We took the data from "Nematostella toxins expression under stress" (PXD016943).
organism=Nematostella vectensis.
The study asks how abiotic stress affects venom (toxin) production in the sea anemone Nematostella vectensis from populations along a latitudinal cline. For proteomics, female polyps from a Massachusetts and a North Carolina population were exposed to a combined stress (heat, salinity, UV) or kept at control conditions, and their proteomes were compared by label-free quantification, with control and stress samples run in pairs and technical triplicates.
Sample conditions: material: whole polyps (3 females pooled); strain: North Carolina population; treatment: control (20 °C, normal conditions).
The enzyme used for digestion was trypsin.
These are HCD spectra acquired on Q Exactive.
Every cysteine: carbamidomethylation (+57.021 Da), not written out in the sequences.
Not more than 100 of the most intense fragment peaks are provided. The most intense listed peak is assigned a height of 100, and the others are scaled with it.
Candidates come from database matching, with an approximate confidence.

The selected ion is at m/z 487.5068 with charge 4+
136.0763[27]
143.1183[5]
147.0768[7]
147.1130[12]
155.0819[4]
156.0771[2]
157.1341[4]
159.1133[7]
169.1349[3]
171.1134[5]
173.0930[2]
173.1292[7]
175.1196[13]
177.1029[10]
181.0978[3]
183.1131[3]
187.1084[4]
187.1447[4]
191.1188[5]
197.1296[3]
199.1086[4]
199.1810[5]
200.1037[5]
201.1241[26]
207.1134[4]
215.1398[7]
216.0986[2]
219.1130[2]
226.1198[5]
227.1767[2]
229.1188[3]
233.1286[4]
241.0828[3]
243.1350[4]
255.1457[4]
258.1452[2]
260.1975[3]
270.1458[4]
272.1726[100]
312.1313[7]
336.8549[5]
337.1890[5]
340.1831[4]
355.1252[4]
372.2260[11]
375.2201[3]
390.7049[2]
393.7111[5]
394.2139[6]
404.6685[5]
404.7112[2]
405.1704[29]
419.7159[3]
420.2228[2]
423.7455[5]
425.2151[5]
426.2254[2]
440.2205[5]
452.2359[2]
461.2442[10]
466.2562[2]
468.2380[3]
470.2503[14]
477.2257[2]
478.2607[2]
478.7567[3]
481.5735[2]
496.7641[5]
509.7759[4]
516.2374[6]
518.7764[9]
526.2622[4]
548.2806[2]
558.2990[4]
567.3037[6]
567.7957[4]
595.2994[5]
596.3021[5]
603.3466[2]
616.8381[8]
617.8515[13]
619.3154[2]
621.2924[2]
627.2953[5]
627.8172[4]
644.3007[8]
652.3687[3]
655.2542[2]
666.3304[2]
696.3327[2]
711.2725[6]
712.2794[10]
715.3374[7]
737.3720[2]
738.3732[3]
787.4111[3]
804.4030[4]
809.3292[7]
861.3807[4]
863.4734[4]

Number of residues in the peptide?
Number of residues: 18.

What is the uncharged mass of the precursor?
1945.998 Da, the result of (m/z minus 1.00728) times 4.

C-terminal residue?
Arginine, symbol R.

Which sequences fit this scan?
SSHLTKPTSPPVAQEDPR (99%)

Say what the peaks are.
147.0768 a2, 175.1196 y1, 255.1457 y2-NH3, 272.1726 y2, 312.1313 b3, 425.2151 b4, 461.2442 b9-H2O 2+, 470.2503 b9 2+, 509.7759 b10-H2O 2+, 516.2374 y4, 518.7764 b10 2+, 526.2622 b5, 548.2806 y10 2+, 558.2990 b11-H2O 2+, 567.3037 b11 2+, 616.8381 b12 2+, 644.3007 y5, 715.3374 y6